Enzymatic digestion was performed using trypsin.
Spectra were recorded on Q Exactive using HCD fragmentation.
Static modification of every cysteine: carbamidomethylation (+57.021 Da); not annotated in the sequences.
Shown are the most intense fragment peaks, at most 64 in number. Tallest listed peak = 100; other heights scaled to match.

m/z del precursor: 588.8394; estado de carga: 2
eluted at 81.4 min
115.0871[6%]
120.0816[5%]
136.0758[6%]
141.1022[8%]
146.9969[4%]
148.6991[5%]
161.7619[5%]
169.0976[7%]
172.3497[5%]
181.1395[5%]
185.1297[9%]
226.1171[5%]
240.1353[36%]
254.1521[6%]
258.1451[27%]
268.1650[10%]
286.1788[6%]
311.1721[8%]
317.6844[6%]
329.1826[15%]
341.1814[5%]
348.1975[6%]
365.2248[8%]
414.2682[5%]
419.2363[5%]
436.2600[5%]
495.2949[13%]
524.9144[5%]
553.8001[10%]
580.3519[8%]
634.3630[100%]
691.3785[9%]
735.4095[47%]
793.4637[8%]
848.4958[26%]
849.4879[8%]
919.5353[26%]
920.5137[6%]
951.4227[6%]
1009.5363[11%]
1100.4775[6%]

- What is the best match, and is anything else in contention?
  ASVALTPTAPSR[Label:13C(6)] (0.99)

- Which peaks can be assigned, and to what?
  {"y1": 181.1395, "y3": 365.2248, "y4": 436.2600, "y6": 634.3630, "y6^2+": 317.6844, "y7": 735.4095, "y8": 848.4958, "y9": 919.5353, "b3": 258.1451, "b4": 329.1826, "y3-17": 348.1975, "y4-17": 419.2363, "b3-18": 240.1353, "b4-18": 311.1721, "int. AP-28": 141.1022, "int. AP": 169.0976, "int. AL": 185.1297, "int. ALT-18": 268.1650, "int. ALT": 286.1788}

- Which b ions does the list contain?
  b3 and b4.

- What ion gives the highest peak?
  m/z 634.3630 is labelled y6, which refers to the last 6 residues (PTAPSR), charge 1+.

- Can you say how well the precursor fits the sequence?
  Calculated m/z: 588.8376; error: +3.1 ppm.

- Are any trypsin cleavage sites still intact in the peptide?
  Count: 0.